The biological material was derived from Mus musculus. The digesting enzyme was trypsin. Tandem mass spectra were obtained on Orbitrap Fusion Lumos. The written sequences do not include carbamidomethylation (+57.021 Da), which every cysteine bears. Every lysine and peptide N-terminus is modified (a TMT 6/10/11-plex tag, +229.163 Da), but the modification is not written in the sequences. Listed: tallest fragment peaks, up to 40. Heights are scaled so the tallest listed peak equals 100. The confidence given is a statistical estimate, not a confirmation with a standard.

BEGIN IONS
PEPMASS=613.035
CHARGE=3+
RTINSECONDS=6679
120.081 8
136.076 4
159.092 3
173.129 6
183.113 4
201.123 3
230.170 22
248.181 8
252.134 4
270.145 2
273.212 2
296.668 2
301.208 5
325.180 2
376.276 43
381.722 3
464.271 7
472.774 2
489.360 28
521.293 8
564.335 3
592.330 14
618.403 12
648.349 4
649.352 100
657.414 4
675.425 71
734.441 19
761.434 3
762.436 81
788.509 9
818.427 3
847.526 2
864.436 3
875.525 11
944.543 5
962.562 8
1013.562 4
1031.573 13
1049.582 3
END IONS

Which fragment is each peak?
376.276 (y1 +K), 489.360 (y2 +L), 618.403 (y3 +E), 675.425 (y4 +G), 788.509 (y5 +I), 301.208 (b1 +A), 464.271 (b2 +Y), 521.293 (b3 +G), 592.330 (b4 +A), 649.352 (b5 +G), 762.436 (b6 +L), 875.525 (b7 +L), 1049.582 (b9 +SS), 657.414 (y4-H2O), 944.543 (b8-H2O), 1031.573 (b9-H2O), 273.212 (a1), 564.335 (a4), 734.441 (a6), 847.526 (a7), 173.129 (internal-LS-CO), 183.113 (internal-LS-H2O), 201.123 (internal-LS), 136.076 (immonium Y), 230.170 (intact tag)

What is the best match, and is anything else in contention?
AYGAGLLSSIGELK
P(correct): 0.99

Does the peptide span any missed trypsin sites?
No, none.

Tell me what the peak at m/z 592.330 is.
m/z 592.330 is labelled b4, which refers to the first 4 residues (AYGA), charge 1+.

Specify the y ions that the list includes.
y1, y2, y3, y4 and y5.

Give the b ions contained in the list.
b1, b2, b3, b4, b5, b6, b7 and b9.